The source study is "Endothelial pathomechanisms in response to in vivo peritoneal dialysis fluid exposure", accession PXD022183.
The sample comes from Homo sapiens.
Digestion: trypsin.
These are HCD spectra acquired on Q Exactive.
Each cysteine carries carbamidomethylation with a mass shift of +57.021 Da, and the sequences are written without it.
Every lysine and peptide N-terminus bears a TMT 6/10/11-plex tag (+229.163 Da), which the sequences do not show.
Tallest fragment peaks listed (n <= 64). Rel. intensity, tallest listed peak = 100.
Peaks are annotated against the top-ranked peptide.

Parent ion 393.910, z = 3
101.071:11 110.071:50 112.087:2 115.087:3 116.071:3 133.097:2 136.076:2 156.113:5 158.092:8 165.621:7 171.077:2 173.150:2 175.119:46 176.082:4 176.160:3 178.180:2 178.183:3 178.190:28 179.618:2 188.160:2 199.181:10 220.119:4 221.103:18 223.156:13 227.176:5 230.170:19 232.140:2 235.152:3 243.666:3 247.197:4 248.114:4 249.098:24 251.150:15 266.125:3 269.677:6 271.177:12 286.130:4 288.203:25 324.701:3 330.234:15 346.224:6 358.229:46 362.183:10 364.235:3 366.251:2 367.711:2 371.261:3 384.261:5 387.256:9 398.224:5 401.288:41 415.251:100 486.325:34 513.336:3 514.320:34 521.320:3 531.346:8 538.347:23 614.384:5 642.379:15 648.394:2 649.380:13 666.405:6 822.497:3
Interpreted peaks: 175.119 [y1+ +R], 288.203 [y2+ +L], 401.288 [y3+ +L], 538.347 [y4+ +H], 269.677 [y4++], 666.405 [y5+ +Q], 822.497 [y7+ +GV], 358.229 [b1+ +Q], 415.251 [b2+ +G], 514.320 [b3+ +V], 642.379 [b4+ +Q], 158.092 [y1-NH3+], 271.177 [y2-NH3+], 384.261 [y3-NH3+], 521.320 [y4-NH3+], 649.380 [y5-NH3+], 398.224 [b2-NH3+], 330.234 [a1+], 387.256 [a2+], 486.325 [a3+], 614.384 [a4+], 199.181 [int LL-CO], 223.156 [int HL-CO], 227.176 [int LL], 251.150 [int HL], 266.125 [int QH], 364.235 [int HLL], 101.071 [Imm-Q], 110.071 [Imm-H], 112.087 [Imm-R-NH3], 230.170 [whole tag]
Top candidate: QGVQHLLR
How sure: almost certain
Theoretical neutral mass: 1178.7087 Da; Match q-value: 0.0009; Protein match: Unconventional myosin-If (MYO1F, O00160); Location: 651-658; Protein's organism: Homo sapiens; Observed mass: 1178.708 Da; Order not shown by the fragments: none